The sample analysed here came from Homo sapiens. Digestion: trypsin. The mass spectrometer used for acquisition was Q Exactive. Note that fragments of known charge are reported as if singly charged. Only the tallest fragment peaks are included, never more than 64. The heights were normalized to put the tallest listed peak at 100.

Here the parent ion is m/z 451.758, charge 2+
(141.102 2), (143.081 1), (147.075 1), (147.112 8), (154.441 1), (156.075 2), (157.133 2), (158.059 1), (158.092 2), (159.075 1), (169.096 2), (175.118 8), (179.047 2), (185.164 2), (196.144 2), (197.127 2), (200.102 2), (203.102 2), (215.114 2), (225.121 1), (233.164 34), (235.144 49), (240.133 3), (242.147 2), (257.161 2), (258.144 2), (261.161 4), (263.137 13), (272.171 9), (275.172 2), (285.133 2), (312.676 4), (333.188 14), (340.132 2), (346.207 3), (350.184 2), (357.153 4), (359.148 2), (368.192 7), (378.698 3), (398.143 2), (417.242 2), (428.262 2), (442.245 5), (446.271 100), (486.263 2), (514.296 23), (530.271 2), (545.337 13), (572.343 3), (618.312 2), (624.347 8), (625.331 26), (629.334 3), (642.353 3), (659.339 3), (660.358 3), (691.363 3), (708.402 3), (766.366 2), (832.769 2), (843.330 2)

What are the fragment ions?
147.11 y1; 233.16 a2; 240.13 PAA internal; 257.16 y2-18; 258.14 y2-17; 261.16 b2; 275.17 y2; 346.21 y3; 368.19 QPAA internal; 417.24 y4; 486.26 b4; 514.30 y5; 625.33 y6-17; 642.35 y6

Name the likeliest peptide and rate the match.
1. FIQPAAQK, high

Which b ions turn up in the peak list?
b2 and b4.